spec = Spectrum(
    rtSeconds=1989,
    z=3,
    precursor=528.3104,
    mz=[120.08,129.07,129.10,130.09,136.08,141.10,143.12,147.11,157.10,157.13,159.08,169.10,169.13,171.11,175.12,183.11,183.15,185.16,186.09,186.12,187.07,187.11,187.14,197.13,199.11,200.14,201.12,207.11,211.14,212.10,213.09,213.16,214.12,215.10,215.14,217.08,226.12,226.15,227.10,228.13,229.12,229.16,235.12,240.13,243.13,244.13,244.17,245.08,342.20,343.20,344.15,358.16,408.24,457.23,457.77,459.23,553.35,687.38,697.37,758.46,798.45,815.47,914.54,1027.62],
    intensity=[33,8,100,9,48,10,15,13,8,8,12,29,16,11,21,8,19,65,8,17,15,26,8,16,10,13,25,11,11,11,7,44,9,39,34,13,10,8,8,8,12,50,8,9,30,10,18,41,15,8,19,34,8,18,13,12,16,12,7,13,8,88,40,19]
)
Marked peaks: 147.11 (y1) | 244.17 (y2) | 758.46 (y7) | 815.47 (y8) | 408.24 (y8(2+)) | 914.54 (y9) | 457.77 (y9(2+)) | 1027.62 (y10) | 215.10 (b2) | 344.15 (b3) | 457.23 (b4) | 129.10 (y1-18) | 130.09 (y1-17) | 226.15 (y2-18) | 798.45 (y8-17) | 187.11 (a2) | 214.12 (internal VGG) | 342.20 (internal EIV) | 358.16 (internal DEI)
Peptide call: VDEIVLVGGSTRIPK (confidence 0.99)
Formula: C70H123N19O22 | Calculated monoisotopic mass: 1581.9090 Da | Error: +0.2 ppm | Share of listed intensity explained: 38% | Cleavages seen: 9 of 14 | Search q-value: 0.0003 | Stretches of unproven order: V1-D2, G9-I13

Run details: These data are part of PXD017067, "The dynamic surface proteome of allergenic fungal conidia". The study profiles surface-exposed and secreted proteins of allergenic fungal conidia by trypsin shaving, comparing the Aspergillus fumigatus surface proteome across growth temperatures and germination stages, and extends the comparison to Alternaria alternata, Penicillium rubens and Cladosporium herbarum. Sample conditions: organism: Alternaria alternata; material: resting conidia. The protease here was trypsin. Spectra from Q Exactive.